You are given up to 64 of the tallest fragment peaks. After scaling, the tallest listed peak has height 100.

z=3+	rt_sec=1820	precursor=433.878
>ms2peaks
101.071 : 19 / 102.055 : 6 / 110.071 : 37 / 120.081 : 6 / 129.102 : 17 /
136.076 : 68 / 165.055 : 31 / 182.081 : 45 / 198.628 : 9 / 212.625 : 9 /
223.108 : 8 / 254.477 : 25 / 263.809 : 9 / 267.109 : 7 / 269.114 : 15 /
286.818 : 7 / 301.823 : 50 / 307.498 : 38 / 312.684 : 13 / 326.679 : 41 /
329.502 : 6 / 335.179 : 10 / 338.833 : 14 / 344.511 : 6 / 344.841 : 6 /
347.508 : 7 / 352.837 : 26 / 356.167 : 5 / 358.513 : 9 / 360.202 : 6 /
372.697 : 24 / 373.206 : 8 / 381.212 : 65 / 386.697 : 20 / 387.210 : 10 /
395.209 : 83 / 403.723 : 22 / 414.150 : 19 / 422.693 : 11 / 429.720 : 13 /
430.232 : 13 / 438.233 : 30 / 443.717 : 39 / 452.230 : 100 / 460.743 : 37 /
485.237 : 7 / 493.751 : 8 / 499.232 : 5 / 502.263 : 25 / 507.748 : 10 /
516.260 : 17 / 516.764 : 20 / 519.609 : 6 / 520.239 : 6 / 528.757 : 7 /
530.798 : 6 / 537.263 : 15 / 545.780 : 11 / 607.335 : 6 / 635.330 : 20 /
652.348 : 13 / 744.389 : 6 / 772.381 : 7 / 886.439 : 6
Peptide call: (-17.03)-QRRVEHNQSY
Probability: 99%
Next best: none
Chemical formula: C54H82N20O18
Theoretical neutral mass: 1298.6116 Da
Intensity explained: 46%
Bonds covered: 6 of 9
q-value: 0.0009
Protein match: Lamina-associated polypeptide 2, isoforms beta/gamma (TMPO, P42167)
Measured neutral mass: 1298.612 Da
Stretches of unproven order: Q1-R3, V4-E5
Marked peaks: imm Q 101.071, imm E 102.055, imm H 110.071, imm Y 136.076, y1 182.081, b3(2+) 212.625, internal-EH 267.109, y2 269.114, b5(2+) 326.679, b6-NH3(2+) 386.697, b6(2+) 395.209, b7-NH3(2+) 443.717, b7(2+) 452.230, b8-NH3(2+) 507.748, b8(2+) 516.260, b8(2+) iso1 516.764, b5-NH3 635.330, b5 652.348, b6-NH3 772.381

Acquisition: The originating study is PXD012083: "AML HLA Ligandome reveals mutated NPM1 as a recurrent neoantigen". Taxon: Homo sapiens. The sample: material: peripheral blood mononuclear cells; clinical group: acute myeloid leukemia; extract: HLA-bound peptides (immunoprecipitation). Prep note: protease digestion skipped. Fragmentation used: HCD.